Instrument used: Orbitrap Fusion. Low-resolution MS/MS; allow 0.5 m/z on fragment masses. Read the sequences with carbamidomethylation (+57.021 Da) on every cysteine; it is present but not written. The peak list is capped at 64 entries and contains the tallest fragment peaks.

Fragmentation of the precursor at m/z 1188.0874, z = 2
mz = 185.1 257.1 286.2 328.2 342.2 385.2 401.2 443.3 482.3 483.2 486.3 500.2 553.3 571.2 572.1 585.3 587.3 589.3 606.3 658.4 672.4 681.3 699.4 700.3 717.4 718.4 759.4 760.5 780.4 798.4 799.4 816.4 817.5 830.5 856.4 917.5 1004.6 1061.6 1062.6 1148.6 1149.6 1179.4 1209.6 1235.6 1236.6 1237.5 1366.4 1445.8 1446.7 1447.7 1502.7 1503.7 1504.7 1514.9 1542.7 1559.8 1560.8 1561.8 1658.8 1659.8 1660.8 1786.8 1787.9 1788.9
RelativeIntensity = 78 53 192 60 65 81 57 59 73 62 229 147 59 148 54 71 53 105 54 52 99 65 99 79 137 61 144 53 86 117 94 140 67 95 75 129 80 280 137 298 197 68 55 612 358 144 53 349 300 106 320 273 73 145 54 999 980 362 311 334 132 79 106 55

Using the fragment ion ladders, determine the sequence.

The precursor ion at m/z 1188.0874 carries charge 2+, so its neutral mass is 2374.160 Da.

y-ion ladder, read starting at the C-terminus, from H2O plus a proton (19.018):
y ion 185.1: +166.1 = a gap, left open
y ion 286.2: +101.1 = T
y ion 385.2: +99.0 = V
y ion 486.3: +101.1 = T
y ion 585.3: +99.0 = V
y ion 672.4: +87.1 = S
y ion 759.4: +87.0 = S
y ion 830.5: +71.1 = A
y ion 917.5: +87.0 = S
y ion 1004.6: +87.1 = S
y ion 1061.6: +57.0 = G
y ion 1148.6: +87.0 = S
y ion 1235.6: +87.0 = S
y ion 1445.8: +210.2 = a gap that could be L/I + P
y ion 1502.7: +56.9 = G
y ion 1559.8: +57.1 = G
y ion 1658.8: +99.0 = V
y ion 1786.8: +128.0 = K/Q
MH+ - last y ion: 588.4 = a gap, left open

Start at 1.007 (a proton) and follow the b series from the N-terminus:
b ion 589.3: +588.3 = a gap, left open
b ion 717.4: +128.1 = K/Q
b ion 816.4: +99.0 = V

These singly charged ions give only part of the sequence: [gap 588.3](K/Q)VGG[gap 210.2]SSGSSASSVTVT[gap 166.1].

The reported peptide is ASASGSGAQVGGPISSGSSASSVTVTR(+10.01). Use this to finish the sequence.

588.3 = ASASGSGA (calculated 588.250)
210.2 = PI (calculated 210.137)
166.1 = R(+10.01) (calculated 166.109)
The whole peptide comes to 2374.160 Da, against 2374.160 measured.

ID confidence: 0.99
Assignments:
185.1 y1
286.2 y2
385.2 y3
443.3 b6-H2O
486.3 y4
500.2 b7-H2O
571.2 b8-H2O
572.1 b8-H2O isotope
585.3 y5
589.3 b8
672.4 y6
699.4 b9-H2O
717.4 b9
718.4 b9 isotope
759.4 y7
760.5 y7 isotope
780.4 y17++
798.4 b10-H2O
816.4 b10
817.5 b10 isotope
830.5 y8
856.4 b11-NH3
917.5 y9
1004.6 y10
1061.6 y11
1062.6 y11 isotope
1148.6 y12
1149.6 y12 isotope
1209.6 b15-H2O
1235.6 y13
1236.6 y13 isotope
1445.8 y15
1446.7 y15 isotope
1502.7 y16
1503.7 y16 isotope
1542.7 y17-NH3
1559.8 y17
1560.8 y17 isotope
1658.8 y18
1659.8 y18 isotope
1786.8 y19
1787.9 y19 isotope